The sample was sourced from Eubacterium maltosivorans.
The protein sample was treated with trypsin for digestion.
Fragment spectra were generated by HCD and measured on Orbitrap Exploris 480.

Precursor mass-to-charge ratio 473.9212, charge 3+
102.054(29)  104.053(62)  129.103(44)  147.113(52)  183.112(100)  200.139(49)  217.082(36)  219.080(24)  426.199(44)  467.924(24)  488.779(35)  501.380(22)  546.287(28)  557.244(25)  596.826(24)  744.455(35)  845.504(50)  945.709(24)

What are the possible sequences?
QVTDMTNELLKK
Estimated confidence: 99%
Competing matches: none in contention

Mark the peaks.
mz,ion
102.054,immonium E
104.053,immonium M
129.103,y1-H2O
147.113,y1
200.139,a2
217.082,int TD
426.199,b4-H2O
467.924,prec-H2O+++
488.779,y8++
501.380,y4
546.287,y9++
557.244,b5-H2O
596.826,y10++
744.455,y6
845.504,y7